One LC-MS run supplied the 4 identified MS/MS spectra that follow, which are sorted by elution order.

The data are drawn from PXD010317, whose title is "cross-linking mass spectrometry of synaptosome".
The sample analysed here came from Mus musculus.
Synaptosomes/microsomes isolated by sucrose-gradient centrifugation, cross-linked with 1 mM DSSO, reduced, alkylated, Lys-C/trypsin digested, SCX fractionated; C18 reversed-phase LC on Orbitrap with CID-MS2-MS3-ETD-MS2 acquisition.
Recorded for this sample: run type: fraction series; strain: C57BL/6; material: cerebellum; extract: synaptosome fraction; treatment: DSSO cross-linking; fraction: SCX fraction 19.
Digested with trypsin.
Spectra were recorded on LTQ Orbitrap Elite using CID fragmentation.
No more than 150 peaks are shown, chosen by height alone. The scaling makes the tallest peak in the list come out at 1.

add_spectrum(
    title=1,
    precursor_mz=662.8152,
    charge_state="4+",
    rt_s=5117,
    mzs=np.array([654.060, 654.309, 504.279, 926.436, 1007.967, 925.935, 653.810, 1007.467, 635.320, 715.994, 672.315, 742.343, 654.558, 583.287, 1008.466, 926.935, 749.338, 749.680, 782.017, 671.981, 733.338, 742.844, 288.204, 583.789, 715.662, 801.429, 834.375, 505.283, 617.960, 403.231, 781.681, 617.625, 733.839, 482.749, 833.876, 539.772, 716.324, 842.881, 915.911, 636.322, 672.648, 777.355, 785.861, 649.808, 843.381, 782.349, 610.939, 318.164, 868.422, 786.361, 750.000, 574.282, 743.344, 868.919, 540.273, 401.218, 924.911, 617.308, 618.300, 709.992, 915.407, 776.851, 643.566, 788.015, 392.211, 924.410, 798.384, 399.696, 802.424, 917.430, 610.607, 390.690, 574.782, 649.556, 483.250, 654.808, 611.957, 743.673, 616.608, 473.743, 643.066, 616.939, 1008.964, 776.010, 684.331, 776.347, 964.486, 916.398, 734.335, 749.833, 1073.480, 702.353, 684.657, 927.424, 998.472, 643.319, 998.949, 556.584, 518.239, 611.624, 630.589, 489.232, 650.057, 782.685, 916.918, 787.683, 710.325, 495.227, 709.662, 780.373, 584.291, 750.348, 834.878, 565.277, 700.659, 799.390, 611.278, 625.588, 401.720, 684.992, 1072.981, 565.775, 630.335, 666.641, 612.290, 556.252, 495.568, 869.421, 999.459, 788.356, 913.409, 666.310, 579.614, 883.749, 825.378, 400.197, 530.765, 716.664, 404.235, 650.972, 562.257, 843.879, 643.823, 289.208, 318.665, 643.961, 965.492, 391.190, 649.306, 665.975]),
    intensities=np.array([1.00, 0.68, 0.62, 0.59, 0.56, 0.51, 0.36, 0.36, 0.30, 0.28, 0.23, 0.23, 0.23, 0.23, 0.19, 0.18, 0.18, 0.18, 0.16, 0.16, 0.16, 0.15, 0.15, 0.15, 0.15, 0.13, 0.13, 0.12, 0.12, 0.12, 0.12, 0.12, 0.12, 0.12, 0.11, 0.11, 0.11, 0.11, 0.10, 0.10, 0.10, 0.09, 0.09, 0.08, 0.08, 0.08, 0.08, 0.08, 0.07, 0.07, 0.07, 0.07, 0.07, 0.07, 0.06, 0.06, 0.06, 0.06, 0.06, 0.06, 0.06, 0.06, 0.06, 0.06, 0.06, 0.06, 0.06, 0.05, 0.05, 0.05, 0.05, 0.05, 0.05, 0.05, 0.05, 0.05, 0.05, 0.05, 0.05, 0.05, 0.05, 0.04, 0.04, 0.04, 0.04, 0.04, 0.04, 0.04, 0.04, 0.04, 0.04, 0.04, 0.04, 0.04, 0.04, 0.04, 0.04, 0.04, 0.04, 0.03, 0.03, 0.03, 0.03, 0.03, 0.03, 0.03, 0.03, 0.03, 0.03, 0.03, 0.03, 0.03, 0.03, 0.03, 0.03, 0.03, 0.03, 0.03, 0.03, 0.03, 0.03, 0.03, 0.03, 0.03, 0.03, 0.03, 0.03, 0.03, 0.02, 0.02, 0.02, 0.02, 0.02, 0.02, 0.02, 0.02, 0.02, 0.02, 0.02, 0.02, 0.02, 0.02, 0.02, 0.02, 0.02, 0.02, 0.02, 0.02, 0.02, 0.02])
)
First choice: YRSPPTVYNSPTDKEDYMTDLR - firm, 99%
PTMs: none; Cleavages seen: 12 of 21; Residues whose order the peaks leave open: Y1-T6, P11-E15
Assignments: y2 (288.20) | y3 (403.23) | y4 (504.28) | y5 (635.32) | y5(2+) (318.16) | y6 (798.38) | y6(2+) (399.70) | y7 (913.41) | y12(2+) (742.34) | y12(3+) (495.23) | y13(2+) (785.86) | y14(2+) (842.88) | y14(3+) (562.26) | y15(2+) (924.41) | y15(3+) (616.61) | b6 (702.35) | b7 (801.43) | b7(2+) (401.22) | b8 (964.49) | b8(2+) (482.75) | b9(2+) (539.77) | b10(2+) (583.29) | b15(2+) (868.42) | b16(2+) (925.94) | b16(3+) (617.63) | b17(2+) (1007.47) | b17(3+) (671.98) | b18(2+) (1072.98) | b18(3+) (715.66) | b19(3+) (749.34) | b20(3+) (787.68) | b21(3+) (825.38) | y5-18 (617.31) | y6-18 (780.37) | y6-18(2+) (390.69) | y12-18(2+) (733.34) | y13-18(2+) (776.85) | y14-18(2+) (833.88) | y15-18(2+) (915.41) | b7-18(2+) (392.21) | b8-18(2+) (473.74) | b9-18(2+) (530.77) | b10-18(2+) (574.28) | b17-17(2+) (998.95) | y2 iso1 (289.21) | y5(2+) iso1 (318.67) | y6-18(2+) iso1 (391.19) | y6(2+) iso1 (400.20) | b7(2+) iso1 (401.72) | y3 iso1 (404.24) | b8(2+) iso1 (483.25) | y4 iso1 (505.28) | b9(2+) iso1 (540.27) | b10-18(2+) iso1 (574.78) | b10(2+) iso1 (583.79) | b10(2+) iso2 (584.29) | y15(3+) iso1 (616.94) | b16(3+) iso1 (617.96) | b16(3+) iso2 (618.30) | y5 iso1 (636.32) | b17(3+) iso1 (672.32) | b17(3+) iso2 (672.65) | b18(3+) iso1 (715.99) | b18(3+) iso2 (716.32) | b18(3+) iso3 (716.66) | y12-18(2+) iso1 (733.84) | y12-18(2+) iso2 (734.34) | y12(2+) iso1 (742.84) | y12(2+) iso2 (743.34) | y13-18(2+) iso1 (777.36) | y13(2+) iso1 (786.36) | b20(3+) iso1 (788.02) | b20(3+) iso2 (788.36) | y6 iso1 (799.39) | y14-18(2+) iso1 (834.38) | y14-18(2+) iso2 (834.88) | y14(2+) iso1 (843.38) | y14(2+) iso2 (843.88) | b15(2+) iso1 (868.92) | b15(2+) iso2 (869.42) | y15-18(2+) iso1 (915.91) | y15(2+) iso1 (924.91) | b16(2+) iso1 (926.44) | b16(2+) iso2 (926.94) | b8 iso1 (965.49) | b17-17(2+) iso1 (999.46) | b17(2+) iso1 (1007.97) | b17(2+) iso2 (1008.47) | b17(2+) iso3 (1008.96) | b18(2+) iso1 (1073.48)

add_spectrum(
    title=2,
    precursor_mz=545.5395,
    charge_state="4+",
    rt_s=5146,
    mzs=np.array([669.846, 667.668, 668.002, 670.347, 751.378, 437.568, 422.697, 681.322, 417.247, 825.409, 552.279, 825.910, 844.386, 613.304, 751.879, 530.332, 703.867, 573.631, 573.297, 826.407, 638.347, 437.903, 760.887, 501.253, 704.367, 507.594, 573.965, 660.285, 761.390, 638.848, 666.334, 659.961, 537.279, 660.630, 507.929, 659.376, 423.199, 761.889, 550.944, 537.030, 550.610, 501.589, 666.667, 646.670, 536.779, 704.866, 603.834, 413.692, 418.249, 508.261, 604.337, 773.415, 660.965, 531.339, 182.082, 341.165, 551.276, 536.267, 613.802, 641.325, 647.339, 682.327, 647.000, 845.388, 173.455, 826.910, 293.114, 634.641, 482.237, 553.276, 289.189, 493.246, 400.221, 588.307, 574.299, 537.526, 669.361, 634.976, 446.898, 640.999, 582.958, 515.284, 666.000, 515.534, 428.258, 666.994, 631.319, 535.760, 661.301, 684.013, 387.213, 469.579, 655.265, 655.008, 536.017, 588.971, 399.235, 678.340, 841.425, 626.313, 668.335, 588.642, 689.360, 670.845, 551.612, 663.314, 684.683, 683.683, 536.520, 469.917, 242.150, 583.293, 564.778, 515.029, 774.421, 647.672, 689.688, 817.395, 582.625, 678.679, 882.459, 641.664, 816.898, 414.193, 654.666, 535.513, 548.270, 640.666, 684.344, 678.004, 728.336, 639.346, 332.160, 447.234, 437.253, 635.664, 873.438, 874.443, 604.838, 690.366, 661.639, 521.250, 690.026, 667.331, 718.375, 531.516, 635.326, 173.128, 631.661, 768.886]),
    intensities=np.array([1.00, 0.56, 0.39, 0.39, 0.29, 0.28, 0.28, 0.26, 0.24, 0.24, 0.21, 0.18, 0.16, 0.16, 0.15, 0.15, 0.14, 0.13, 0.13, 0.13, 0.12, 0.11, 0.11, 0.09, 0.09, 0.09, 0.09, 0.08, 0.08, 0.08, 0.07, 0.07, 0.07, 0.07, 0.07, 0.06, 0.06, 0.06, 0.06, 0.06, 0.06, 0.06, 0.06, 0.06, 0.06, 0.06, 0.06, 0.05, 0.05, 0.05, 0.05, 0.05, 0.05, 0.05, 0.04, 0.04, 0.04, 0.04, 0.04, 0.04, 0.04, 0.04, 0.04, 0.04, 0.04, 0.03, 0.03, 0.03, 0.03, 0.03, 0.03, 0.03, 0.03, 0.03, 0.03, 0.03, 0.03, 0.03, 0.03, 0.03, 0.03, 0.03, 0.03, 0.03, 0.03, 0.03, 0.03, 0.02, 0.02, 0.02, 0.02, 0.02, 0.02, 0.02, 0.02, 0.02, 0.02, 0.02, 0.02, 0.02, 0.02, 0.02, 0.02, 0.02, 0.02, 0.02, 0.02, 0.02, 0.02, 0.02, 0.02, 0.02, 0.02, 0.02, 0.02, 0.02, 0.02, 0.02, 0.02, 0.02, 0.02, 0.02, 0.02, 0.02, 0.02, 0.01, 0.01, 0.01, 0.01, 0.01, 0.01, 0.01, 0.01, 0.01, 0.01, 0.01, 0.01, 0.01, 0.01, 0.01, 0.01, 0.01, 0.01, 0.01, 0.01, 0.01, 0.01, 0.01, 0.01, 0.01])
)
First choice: IQELEHQRGALMNEIQAAK - firm, 99%
PTMs: none; Cleavages seen: 11 of 18; Residues whose order the peaks leave open: E3-R8, G9-L11
Assignments: y3 (289.19) | y4 (417.25) | y5 (530.33) | y6 (659.38) | y7 (773.42) | y7(2+) (387.21) | y11(2+) (573.30) | y17(3+) (646.67) | y18(3+) (689.36) | b2 (242.15) | b11(2+) (638.35) | b12(2+) (703.87) | b12(3+) (469.58) | b13(2+) (760.89) | b13(3+) (507.59) | b14(2+) (825.41) | b14(3+) (550.61) | b15(3+) (588.31) | b17(3+) (654.67) | b18(3+) (678.34) | y4-18 (399.24) | y4-17 (400.22) | b9-18(2+) (537.28) | b14-17(2+) (816.90) | b15-17(2+) (873.44) | y4 iso1 (418.25) | b12(3+) iso1 (469.92) | b13(3+) iso1 (507.93) | b13(3+) iso2 (508.26) | y5 iso1 (531.34) | b14(3+) iso1 (550.94) | b14(3+) iso2 (551.28) | b14(3+) iso3 (551.61) | b15(3+) iso1 (588.64) | b11(2+) iso1 (638.85) | b11(2+) iso2 (639.35) | y17(3+) iso1 (647.00) | y17(3+) iso2 (647.34) | y17(3+) iso3 (647.67) | b18(3+) iso1 (678.68) | y18(3+) iso1 (689.69) | y18(3+) iso2 (690.03) | y18(3+) iso3 (690.37) | b12(2+) iso1 (704.37) | b12(2+) iso2 (704.87) | b13(2+) iso1 (761.39) | b13(2+) iso2 (761.89) | y7 iso1 (774.42) | b14-17(2+) iso1 (817.40) | b14(2+) iso1 (825.91) | b14(2+) iso2 (826.41) | b14(2+) iso3 (826.91)

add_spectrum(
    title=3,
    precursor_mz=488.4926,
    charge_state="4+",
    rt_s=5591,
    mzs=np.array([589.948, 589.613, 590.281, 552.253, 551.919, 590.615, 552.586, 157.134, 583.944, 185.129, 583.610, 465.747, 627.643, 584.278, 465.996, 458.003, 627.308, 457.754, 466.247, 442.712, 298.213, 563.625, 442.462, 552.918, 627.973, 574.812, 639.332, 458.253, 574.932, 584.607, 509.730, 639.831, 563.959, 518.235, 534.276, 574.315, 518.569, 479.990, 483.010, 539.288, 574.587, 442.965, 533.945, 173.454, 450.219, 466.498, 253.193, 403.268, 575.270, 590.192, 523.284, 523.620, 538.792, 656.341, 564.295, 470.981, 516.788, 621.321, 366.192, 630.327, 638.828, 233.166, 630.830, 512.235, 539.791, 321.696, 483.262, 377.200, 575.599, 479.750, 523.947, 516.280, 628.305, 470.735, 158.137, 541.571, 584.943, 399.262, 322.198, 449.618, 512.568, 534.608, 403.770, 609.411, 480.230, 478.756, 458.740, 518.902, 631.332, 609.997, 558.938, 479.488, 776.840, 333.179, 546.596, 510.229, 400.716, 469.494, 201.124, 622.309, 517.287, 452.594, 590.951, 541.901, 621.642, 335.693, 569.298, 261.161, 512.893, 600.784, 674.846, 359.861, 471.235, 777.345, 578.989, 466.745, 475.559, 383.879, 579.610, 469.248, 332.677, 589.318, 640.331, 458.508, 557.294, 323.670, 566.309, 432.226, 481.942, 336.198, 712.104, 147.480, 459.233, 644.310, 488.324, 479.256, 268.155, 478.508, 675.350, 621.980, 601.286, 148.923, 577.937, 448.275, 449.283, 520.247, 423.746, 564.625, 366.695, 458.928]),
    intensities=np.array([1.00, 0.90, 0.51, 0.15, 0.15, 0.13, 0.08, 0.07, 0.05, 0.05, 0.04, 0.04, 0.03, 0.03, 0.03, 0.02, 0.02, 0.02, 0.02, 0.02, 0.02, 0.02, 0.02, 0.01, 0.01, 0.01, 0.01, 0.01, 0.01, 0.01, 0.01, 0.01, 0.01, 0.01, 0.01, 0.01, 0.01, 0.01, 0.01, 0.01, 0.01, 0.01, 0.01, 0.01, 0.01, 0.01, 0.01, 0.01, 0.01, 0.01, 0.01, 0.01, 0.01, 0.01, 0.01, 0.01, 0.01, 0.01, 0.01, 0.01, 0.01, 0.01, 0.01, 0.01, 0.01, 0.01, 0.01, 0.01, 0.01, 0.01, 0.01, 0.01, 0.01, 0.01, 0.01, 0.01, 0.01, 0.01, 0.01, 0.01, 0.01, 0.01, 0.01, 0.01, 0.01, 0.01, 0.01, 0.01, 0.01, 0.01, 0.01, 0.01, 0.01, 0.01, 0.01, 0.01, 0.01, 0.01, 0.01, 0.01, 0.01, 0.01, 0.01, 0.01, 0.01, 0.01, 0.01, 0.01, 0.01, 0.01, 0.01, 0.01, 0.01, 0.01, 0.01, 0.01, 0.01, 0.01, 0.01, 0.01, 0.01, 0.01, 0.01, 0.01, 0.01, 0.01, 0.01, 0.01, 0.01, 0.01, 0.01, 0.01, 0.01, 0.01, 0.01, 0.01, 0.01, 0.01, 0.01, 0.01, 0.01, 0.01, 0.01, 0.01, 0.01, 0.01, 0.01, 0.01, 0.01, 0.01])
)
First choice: ALITEHQSFMEEMTRK - good, 90%
PTMs: none; Cleavages seen: 6 of 15; Residues whose order the peaks leave open: E5-E11, M13-K16
Assignments: y4(2+) (268.16) | y5(2+) (332.68) | y12(3+) (518.24) | y13(3+) (551.92) | y14(3+) (589.61) | y14(4+) (442.46) | y15(3+) (627.31) | y15(4+) (470.74) | b2 (185.13) | b3 (298.21) | b4 (399.26) | b11(2+) (644.31) | y5-18(2+) (323.67) | a2 (157.13) | a2 iso1 (158.14) | y14(4+) iso1 (442.71) | y14(4+) iso2 (442.97) | y15(4+) iso1 (470.98) | y15(4+) iso2 (471.24) | y12(3+) iso1 (518.57) | y12(3+) iso2 (518.90) | y13(3+) iso1 (552.25) | y13(3+) iso2 (552.59) | y13(3+) iso3 (552.92) | y14(3+) iso1 (589.95) | y14(3+) iso2 (590.28) | y14(3+) iso3 (590.62) | y15(3+) iso1 (627.64) | y15(3+) iso2 (627.97) | y15(3+) iso3 (628.31)

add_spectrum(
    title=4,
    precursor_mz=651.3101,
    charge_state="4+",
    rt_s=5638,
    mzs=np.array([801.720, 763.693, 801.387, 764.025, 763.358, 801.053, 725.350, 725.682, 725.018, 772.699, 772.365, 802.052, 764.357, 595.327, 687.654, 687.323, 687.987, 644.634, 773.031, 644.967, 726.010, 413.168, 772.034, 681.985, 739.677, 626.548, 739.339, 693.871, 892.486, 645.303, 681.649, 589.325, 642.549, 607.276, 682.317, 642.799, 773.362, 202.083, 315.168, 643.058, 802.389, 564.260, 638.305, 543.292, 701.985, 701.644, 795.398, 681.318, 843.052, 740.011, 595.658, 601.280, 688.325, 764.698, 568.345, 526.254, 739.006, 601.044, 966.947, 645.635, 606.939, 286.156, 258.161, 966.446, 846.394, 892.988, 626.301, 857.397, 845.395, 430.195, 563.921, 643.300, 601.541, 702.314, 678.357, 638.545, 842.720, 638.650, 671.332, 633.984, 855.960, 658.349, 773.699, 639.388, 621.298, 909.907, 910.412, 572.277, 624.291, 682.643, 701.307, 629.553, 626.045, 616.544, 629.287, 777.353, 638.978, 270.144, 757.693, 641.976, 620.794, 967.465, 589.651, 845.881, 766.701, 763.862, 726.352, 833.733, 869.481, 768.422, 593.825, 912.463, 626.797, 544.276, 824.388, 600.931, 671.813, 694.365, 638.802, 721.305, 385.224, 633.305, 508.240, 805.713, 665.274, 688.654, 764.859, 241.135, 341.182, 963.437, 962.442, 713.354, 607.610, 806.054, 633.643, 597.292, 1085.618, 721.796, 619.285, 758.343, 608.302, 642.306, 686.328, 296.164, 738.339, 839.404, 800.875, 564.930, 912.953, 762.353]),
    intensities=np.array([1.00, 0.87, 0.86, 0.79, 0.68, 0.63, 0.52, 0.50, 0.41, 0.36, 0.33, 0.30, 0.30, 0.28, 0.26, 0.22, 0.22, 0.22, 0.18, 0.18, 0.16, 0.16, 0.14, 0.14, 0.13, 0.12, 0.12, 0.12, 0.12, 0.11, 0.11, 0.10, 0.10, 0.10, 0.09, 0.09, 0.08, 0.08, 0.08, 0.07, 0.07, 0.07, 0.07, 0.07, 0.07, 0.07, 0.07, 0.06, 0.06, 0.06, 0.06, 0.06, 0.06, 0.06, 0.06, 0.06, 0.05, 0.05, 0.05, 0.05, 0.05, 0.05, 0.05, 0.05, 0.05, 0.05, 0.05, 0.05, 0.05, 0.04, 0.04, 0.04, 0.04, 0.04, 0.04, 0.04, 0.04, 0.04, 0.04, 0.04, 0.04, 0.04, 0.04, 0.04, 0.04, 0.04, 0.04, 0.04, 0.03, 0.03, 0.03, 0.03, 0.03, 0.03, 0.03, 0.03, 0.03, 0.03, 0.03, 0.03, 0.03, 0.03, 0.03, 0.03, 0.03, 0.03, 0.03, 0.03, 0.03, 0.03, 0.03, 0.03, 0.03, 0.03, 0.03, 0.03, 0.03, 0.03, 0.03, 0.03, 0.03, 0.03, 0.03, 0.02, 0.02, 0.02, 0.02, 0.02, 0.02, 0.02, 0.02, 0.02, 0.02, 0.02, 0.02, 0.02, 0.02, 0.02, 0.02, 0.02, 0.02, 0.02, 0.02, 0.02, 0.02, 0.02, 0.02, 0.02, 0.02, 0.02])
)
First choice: SNLDLQLEYGQGHQSHC[+57.0215]FLGGNK - good, 90%
PTMs: carbamidomethylation on C17; Cleavages seen: 10 of 22; Residues whose order the peaks leave open: Y9-G12, H13-G20, G21-K23
Assignments: y11(2+) (642.80) | y15(2+) (845.40) | y15(3+) (563.92) | y16(2+) (909.91) | y16(3+) (606.94) | y17(2+) (966.45) | y17(3+) (644.63) | y18(3+) (687.32) | y19(3+) (725.02) | y20(3+) (763.36) | y21(3+) (801.05) | y21(4+) (601.04) | y22(4+) (629.55) | b2 (202.08) | b3 (315.17) | b4 (430.20) | b6 (671.33) | b20(3+) (762.35) | b4-17 (413.17) | b5-17 (526.25) | y15(3+) iso1 (564.26) | y16(3+) iso1 (607.28) | y16(3+) iso2 (607.61) | y11(2+) iso1 (643.30) | y17(3+) iso1 (644.97) | y17(3+) iso2 (645.30) | y17(3+) iso3 (645.64) | y18(3+) iso1 (687.65) | y18(3+) iso2 (687.99) | y18(3+) iso3 (688.33) | y19(3+) iso1 (725.35) | y19(3+) iso2 (725.68) | y19(3+) iso3 (726.01) | y20(3+) iso1 (763.69) | y20(3+) iso2 (764.03) | y20(3+) iso3 (764.36) | y21(3+) iso1 (801.39) | y21(3+) iso2 (801.72) | y21(3+) iso3 (802.05) | y16(2+) iso1 (910.41) | y17(2+) iso1 (966.95)